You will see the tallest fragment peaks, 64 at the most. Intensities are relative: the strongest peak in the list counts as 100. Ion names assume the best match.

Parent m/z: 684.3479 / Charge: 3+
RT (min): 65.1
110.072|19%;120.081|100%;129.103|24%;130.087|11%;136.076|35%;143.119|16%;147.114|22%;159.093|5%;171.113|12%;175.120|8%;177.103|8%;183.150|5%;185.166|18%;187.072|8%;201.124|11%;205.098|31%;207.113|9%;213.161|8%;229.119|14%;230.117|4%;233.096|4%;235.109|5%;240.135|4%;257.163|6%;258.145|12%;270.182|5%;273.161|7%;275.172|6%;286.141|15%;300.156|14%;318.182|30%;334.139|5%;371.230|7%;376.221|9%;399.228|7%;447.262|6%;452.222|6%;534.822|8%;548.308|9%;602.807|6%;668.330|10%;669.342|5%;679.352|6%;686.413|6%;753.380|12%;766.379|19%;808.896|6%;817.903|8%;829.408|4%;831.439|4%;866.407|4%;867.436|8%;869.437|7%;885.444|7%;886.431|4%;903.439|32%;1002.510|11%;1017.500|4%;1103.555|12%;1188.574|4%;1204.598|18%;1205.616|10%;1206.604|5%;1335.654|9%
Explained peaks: 120.08 immonium F, 903.44 y8, 205.10 b2, 318.18 b3, 129.10 y1-H2O, 147.11 y1, 110.07 immonium H, 766.38 y7, 1204.60 y11, 185.17 int. IV-CO, 143.12 int. GI-CO, 286.14 int. VEG, 300.16 int. EGL, 229.12 int. VE, 258.15 y2-NH3, 171.11 int. GI, 753.38 y14++, 1103.56 y10, 130.09 y1-NH3, 1002.51 y9, 201.12 int. TV, 668.33 y12++, 376.22 y3, 1335.65 y12, 548.31 y5, 213.16 int. IV, 187.07 int. EG, 817.90 y15++, 177.10 a2, 867.44 y16++, 399.23 int. GIVE, 452.22 y8++, 257.16 y2-H2O, 808.90 y15-H2O++, 679.35 y6, 602.81 y11++, 447.26 y4, 275.17 y2, 270.18 int. GIV, 233.10 int. MT, 829.41 b16-H2O++
Best hit: FGIVEGLMTTVHSMTATQK (strong)
Molecular formula: C89H147N23O28S2
Calculated monoisotopic mass: 2050.0227 Da
Cleavages seen: 16 of 18
Order taken from the database: F1-G2, G6-L7

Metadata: Peptides were generated by digestion with trypsin. Frag. method: HCD.